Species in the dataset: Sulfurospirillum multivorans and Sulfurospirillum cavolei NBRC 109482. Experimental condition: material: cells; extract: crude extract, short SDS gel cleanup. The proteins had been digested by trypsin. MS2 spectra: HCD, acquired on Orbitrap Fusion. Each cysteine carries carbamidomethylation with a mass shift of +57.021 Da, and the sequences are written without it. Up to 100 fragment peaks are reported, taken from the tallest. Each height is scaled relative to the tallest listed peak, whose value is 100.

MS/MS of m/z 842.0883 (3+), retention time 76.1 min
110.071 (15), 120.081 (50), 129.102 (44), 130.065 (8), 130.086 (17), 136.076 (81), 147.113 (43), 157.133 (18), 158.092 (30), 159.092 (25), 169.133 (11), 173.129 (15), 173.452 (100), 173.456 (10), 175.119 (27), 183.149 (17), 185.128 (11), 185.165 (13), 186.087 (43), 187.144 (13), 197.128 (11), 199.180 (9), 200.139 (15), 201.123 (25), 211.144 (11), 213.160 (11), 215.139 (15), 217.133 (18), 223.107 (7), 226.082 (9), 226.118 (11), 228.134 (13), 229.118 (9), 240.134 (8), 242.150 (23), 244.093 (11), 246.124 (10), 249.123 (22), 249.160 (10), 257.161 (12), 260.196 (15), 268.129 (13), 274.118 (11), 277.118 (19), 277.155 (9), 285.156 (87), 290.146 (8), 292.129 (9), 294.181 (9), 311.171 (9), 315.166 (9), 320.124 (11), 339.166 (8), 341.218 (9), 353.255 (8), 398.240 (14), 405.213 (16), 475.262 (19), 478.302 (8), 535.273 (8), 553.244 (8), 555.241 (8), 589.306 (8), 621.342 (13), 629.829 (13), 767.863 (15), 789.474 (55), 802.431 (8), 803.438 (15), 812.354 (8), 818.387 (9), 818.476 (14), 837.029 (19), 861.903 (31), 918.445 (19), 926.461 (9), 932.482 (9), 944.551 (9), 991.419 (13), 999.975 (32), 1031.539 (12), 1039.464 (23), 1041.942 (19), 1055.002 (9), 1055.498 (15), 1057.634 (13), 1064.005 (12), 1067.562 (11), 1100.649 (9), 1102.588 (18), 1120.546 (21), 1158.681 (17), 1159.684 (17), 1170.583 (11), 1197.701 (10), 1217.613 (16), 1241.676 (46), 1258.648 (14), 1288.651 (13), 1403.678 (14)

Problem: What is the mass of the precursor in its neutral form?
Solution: Subtract 1.00728 from the m/z and multiply the result by 3: 2523.243 Da.

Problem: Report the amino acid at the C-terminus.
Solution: Arginine [R].

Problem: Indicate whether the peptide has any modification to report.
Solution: Yes - deamidation on N13.

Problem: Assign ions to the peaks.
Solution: 175.119 [y1 +R]; 290.146 [y2 +D]; 475.262 [y4 +GK]; 589.306 [y5 +N]; 803.438 [y7 +TL]; 932.482 [y8 +E]; 1102.588 [y10 +GL]; 1217.613 [y11 +N(+0.98)]; 1288.651 [y12 +A]; 1403.678 [y13 +D]; 767.863 [y14^2 +M]; 818.387 [y15^2 +T]; 861.903 [y16^2 +S]; 918.445 [y17^2 +L]; 999.975 [y18^2 +Y]; 1064.005 [y19^2 +Q]; 1120.546 [y20^2 +L]; 186.087 [b2 +NA]; 285.156 [b3 +V]; 398.240 [b4 +L]; 1055.002 [y19-18^2]; 1055.498 [y19-17^2]; 268.129 [b3-17]; 158.092 [a2]; 257.161 [a3]; 244.093 [int(AN(+0.98)G)]; 341.218 [int(VLQ)]; 405.213 [int(LQY)]; 136.076 [imm Y]

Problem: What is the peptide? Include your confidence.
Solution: NAVLQYLSTMDAN(+0.98)GLETLNGKDR [probable, 90%]

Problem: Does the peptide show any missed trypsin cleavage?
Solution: Yes; the enzyme missed 1, after K21.

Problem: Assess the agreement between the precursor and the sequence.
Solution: Expected m/z 842.0831; deviation +6.2 ppm.